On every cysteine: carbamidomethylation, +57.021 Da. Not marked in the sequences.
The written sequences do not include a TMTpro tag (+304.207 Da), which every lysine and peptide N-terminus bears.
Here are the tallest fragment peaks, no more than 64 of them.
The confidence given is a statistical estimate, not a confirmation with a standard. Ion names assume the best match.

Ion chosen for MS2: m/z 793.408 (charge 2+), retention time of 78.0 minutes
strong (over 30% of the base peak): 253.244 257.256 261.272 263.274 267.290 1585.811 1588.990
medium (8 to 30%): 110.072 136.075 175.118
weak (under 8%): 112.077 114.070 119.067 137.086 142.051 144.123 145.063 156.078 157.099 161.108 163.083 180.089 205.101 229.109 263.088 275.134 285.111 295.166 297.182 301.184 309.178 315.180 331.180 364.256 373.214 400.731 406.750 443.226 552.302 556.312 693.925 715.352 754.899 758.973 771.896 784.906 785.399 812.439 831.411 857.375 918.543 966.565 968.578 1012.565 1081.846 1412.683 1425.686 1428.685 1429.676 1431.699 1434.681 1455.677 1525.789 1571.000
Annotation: 175.12 (y1 +R), 443.23 (y3 +MH), 831.41 (y7), 812.44 (b5), 1012.57 (b7 +VT), 364.26 (a1), 784.91 (precursor-NH3++), 1585.81 (precursor), 110.07 (imm H), 136.08 (imm Y)
Ranking:
* SYTVGVTMMHR [probable, 90%]
Mods: only the fixed ones | Calculated mass: 1584.8077 Da | Matched intensity: 31% | Bond coverage: 5 of 10 | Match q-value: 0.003

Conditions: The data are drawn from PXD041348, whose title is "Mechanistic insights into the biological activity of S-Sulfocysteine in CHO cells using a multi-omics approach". Sample organism: Cricetulus griseus. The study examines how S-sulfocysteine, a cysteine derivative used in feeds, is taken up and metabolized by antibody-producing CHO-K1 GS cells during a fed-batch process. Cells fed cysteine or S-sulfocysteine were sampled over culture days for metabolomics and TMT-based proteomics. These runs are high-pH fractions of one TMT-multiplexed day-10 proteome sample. Conditions of this sample: run type: fraction series; strain: CHO-K1 GS; material: cells; extract: tryptic peptides, high pH reversed-phase fraction; fraction: fraction 4. Peptides were produced with trypsin as the protease. The experiment used timsTOF Pro as its mass spectrometer.